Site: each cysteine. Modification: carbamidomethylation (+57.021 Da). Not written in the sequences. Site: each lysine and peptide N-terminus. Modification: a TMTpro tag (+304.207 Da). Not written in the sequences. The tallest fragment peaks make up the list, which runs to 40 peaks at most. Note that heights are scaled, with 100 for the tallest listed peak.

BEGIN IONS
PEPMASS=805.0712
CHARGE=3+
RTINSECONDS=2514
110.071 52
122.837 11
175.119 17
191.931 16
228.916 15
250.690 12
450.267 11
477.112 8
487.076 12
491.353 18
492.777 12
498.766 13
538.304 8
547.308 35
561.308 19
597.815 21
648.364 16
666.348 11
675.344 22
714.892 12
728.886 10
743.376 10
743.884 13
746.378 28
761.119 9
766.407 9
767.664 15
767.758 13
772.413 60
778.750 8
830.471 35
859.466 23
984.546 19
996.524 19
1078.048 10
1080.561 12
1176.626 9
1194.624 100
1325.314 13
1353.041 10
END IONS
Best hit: NAASLS[Phospho]PGHPTHLAAAASAER 0.90
Mods: phosphorylation on S6
Chemical formula: C93[13C]7H163N30[15N]2O35P
Calculated monoisotopic mass: 2412.1872 Da
Share of listed intensity explained: 62%
Backbone bonds with an ion: 9 of 20
Protein: Nuclear receptor corepressor 1 (Ncor1, Q60974)
Location: 1700-1720
Species: Mus musculus
Cleavage: one end was not made by the enzyme
Residues whose order the peaks leave open: N1-S4, L5-S6, P7-G8, P10-T11, A15-E20
Assigned peaks: 1194.624 y12 | 772.413 parent-98^3 | 110.071 imm(H) | 830.471 b6-98 | 746.378 y8 | 859.466 y9 | 675.344 y7 | 597.815 y12^2 | 984.546 b8-98 | 561.308 b9-98^2 | 996.524 y10 | 175.119 y1 | 648.364 b4 | 498.766 y10^2 | 666.348 y13^2 | 743.376 y15^2 | 728.886 b12-98^2

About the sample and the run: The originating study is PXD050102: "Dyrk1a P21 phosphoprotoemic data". The specimen is from Mus musculus. The sample: material: whole brain; time: postnatal day 21; extract: phosphopeptide immunoaffinity enrichment. The peptides result from digestion with trypsin. Fragmentation by HCD; spectra measured on Orbitrap Fusion.